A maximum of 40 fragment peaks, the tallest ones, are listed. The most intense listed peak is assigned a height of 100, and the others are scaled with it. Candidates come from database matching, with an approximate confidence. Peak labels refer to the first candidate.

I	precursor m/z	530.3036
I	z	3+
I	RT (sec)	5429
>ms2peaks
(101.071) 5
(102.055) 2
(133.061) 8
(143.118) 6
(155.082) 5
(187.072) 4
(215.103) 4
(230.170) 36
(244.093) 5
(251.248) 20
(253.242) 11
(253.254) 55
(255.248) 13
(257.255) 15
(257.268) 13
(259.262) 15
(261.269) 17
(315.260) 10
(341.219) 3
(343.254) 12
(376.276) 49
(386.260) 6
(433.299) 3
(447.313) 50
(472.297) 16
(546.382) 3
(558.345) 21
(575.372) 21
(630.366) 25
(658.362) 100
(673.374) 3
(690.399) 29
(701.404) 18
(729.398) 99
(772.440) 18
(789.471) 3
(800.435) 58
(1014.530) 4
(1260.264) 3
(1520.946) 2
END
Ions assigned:
mz,ion
376.276,y1
447.313,y2
575.372,y3
690.399,y4
789.471,y5
343.254,b1
472.297,b2
658.362,b4
729.398,b5
800.435,b6
1014.530,b8
558.345,y3-NH3
673.374,y4-NH3
772.440,y5-NH3
315.260,a1
630.366,a4
701.404,a5
187.072,internal EG
215.103,internal VD
244.093,internal DQ
101.071,Q immonium
102.055,E immonium
230.170,cleaved tag
Peptide: (tmt)-IEGEAAVDQAK(tmt) (confidence 99%)
Mods: a TMT 6/10/11-plex tag on the N-terminus and a TMT 6/10/11-plex tag on K11 | Share of listed intensity explained: 75% | Bond coverage: 9 of 10 | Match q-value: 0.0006 | Order taken from the database: G3-E4

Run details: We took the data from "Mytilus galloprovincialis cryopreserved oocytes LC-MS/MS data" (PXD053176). The biological source of the sample is Mytilus galloprovincialis. Recorded for this sample: material: oocytes; multiplexed conditions: seawater control, DMSO 1.5 M, ethylene glycol 1.5 M, each cryoprotectant with flash freezing or monitored slow freezing; fraction: 2. Digestion of the proteins employed trypsin. What were the spectra measured on? LTQ Orbitrap Elite.